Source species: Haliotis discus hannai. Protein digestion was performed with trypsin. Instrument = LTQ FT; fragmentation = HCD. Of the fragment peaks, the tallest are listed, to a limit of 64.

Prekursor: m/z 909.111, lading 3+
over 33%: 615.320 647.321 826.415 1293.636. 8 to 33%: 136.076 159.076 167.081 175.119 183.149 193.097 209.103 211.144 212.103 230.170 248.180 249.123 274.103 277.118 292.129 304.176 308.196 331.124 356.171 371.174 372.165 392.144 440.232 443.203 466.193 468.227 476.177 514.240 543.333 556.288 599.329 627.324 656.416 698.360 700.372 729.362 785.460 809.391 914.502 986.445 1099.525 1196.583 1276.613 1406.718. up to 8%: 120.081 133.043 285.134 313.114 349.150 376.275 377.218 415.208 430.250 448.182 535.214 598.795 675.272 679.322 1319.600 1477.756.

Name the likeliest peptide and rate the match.
SADGYQAIASFHALPPLC[+57.0215]PNPSAANR 0.99

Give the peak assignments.
y1 = 175.119, y6 = 615.320, y7 = 729.362, y8 = 826.415, y9 = 986.445, y10 = 1099.525, y11 = 1196.583, y11++ = 598.795, y12 = 1293.636, y12++ = 647.321, y13 = 1406.718, y14 = 1477.756, b2 = 159.076, b3 = 274.103, b4 = 331.124, b13 = 1319.600, y8-NH3 = 809.391, y12-NH3 = 1276.613, b4-H2O = 313.114, b5-H2O = 476.177, b7-H2O = 675.272, int. LP-CO = 183.149, int. HA = 209.103, int. LP = 211.144, int. PN = 212.103, int. FH = 285.134, int. YQ = 292.129, int. LPP = 308.196, int. GYQ = 349.150, int. FHA = 356.171, int. PLC[+57.0215] = 371.174, int. SFH = 372.165, int. ASFH = 443.203, int. PPLC[+57.0215] = 468.227, int. PPLC[+57.0215]PN = 679.322, F immonium = 120.081, C(cam) immonium = 133.043, Y immonium = 136.076

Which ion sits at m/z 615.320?
That peak, m/z 615.320, is y6: the last 6 residues (PSAANR), charge 1+.

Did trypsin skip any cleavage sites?
No missed cleavages.